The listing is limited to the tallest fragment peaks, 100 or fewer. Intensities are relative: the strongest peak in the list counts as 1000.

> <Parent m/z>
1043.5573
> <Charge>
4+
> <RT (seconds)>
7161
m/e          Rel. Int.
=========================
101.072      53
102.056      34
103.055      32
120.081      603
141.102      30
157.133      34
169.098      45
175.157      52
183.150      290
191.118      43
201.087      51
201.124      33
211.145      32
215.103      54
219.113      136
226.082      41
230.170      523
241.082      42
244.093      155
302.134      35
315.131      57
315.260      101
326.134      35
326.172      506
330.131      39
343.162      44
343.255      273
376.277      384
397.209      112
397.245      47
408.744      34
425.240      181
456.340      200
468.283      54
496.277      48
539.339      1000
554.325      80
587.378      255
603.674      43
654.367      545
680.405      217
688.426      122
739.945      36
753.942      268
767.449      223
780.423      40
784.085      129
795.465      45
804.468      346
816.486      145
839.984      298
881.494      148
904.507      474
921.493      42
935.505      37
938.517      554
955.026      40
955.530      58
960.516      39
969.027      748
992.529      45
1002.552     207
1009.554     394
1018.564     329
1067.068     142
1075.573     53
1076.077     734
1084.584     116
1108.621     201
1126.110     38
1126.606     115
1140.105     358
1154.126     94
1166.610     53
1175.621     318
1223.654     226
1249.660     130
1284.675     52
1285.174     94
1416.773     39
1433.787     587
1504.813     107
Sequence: [TMT6plex]-LLMTQADK[TMT6plex]FTAEEVDQAFAVAPIDVAGNIDYK[TMT6plex]
Certainty: 0.99
Not ruled out: none found
Modified residues: a TMT 6/10/11-plex tag on the N-terminus, a TMT 6/10/11-plex tag on K8 and a TMT 6/10/11-plex tag on K32
Formula: C180[13C]12H303N40[15N]3O57S
Mass error: -4.0 ppm
Share of listed intensity explained: 90%
Bond coverage: 28 of 31
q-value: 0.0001
Protein match: Myosin light chain 2 Mlc2a (myl7, Q801M3)
Observed mass: 4170.200 Da
Peaks accounted for: Q immonium at 101.072, E immonium at 102.056, F immonium at 120.081, int(AP-CO) at 141.102, int(AP) at 169.098, int(PI-CO) at 183.150, int(AF-CO) at 191.118, int(AE) at 201.087, int(PI) at 211.145, int(VD) at 215.103, int(AF) at 219.113, cleaved tag at 230.170, int(DQ) at 244.093, int(TAE) at 302.134, int(QAD) at 315.131, a(1) at 315.260, int(PID) at 326.172, int(AEE) at 330.131, int(VDQ) at 343.162, b(1) at 343.255, y(1) at 376.277, int(APID) at 397.209, int(PIDV) at 425.240, b(2) at 456.340, y(7)-H2O++ at 496.277, y(2) at 539.339, b(3) at 587.378, y(3) at 654.367, b(8)++ at 680.405, b(4) at 688.426, b(9)++ at 753.942, y(4) at 767.449, b(10)-H2O++ at 795.465, b(10)++ at 804.468, b(5) at 816.486, b(11)++ at 839.984, y(5) at 881.494, b(12)++ at 904.507, y(6)-NH3 at 921.493, y(6) at 938.517, b(13)-NH3++ at 960.516, b(13)++ at 969.027, y(7)-NH3 at 992.529, b(7) at 1002.552, y(7) at 1009.554, b(14)++ at 1018.564, b(15)-H2O++ at 1067.068, b(15)++ at 1076.077, y(8) at 1108.621, b(16)++ at 1140.105, b(17)-H2O++ at 1166.610, b(17)++ at 1175.621, y(9) at 1223.654, b(19)++ at 1284.675, b(19)++ 13C at 1285.174, y(11) at 1433.787, y(12) at 1504.813

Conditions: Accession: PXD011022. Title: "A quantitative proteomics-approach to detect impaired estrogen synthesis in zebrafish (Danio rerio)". Sample origin: Danio rerio. Enzyme used for proteolysis: trypsin. Acquisition instrument: Q Exactive.